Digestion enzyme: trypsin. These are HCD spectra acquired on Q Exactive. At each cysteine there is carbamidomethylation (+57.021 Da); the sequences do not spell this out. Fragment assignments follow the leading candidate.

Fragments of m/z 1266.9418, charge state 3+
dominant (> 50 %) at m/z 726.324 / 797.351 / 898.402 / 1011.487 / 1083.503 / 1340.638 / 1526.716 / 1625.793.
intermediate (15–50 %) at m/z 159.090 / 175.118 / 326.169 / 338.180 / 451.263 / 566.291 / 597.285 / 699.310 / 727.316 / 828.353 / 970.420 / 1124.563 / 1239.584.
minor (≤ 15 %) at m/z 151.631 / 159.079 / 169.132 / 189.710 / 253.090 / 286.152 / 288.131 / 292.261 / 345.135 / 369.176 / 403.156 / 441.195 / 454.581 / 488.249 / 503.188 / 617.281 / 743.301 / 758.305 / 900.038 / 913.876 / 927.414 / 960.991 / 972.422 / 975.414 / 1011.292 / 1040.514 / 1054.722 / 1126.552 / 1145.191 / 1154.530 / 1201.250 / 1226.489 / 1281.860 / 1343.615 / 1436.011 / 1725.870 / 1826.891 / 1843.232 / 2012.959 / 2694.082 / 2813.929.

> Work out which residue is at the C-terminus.
Arginine (R).

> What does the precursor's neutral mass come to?
3797.804 Da, the result of (m/z minus 1.00728) times 3.

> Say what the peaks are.
175.118 [y1], 338.180 [y2], 451.263 [y3], 566.291 [y4], 726.324 [y5], 797.351 [y6], 898.402 [y7], 1011.487 [y8], 1124.563 [y9], 1239.584 [y10], 1340.638 [y11], 1526.716 [y12], 1625.793 [y13], 369.176 [b4], 597.285 [b6], 828.353 [b8], 970.420 [b10], 1083.503 [b11], 1154.530 [b12], 441.195 [y7-NH3(2+)], 1126.552 [a12], 286.152 [VW internal], 288.131 [TW internal], 326.169 [PVE internal], 345.135 [AGES internal], 403.156 [WTD internal], 488.249 [TWTV internal], 159.090 [immonium W]

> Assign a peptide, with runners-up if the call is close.
GVDPVECAAAIAGESSTATWTVVWTDLLTACDLYR (0.99)

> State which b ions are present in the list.
b4, b6, b8, b10, b11 and b12.

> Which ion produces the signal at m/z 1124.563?
The signal at m/z 1124.563 corresponds to y9, namely the last 9 residues (LLTACDLYR), charge 1+.

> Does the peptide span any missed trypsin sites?
The peptide contains none.

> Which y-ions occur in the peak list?
y1, y2, y3, y4, y5, y6, y7, y8, y9, y10, y11, y12 and y13.